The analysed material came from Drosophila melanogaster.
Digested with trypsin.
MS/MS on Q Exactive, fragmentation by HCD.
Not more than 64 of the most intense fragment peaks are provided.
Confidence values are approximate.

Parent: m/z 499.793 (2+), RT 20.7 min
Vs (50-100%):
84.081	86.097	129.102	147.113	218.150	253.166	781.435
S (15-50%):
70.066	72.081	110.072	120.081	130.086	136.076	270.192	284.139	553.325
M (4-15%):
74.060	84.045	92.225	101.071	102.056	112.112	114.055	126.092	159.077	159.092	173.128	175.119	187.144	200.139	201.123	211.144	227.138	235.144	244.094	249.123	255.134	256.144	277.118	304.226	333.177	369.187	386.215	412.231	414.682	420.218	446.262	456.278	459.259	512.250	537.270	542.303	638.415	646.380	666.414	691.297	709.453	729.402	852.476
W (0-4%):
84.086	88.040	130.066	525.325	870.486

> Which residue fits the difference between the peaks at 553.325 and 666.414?
Taking the difference yields 113.089, in agreement with leucine or isoleucine (L/I), residue mass 113.084.

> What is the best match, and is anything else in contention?
LRPWIDAK (0.99)

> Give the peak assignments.
ion	m/z
immonium P	70.07
immonium K-NH3	84.08
immonium L/I	86.10
immonium D	88.04
y1-H2O	129.10
y1-NH3	130.09
y1	147.11
immonium W	159.09
y2-H2O	200.14
y2-NH3	201.12
y2	218.15
b2-NH3	253.17
int PW-CO	256.14
b2	270.19
int PW	284.14
y3	333.18
y4	446.26
int PWID	512.25
b4	553.33
a5	638.42
b5	666.41
b6	781.44
b7	852.48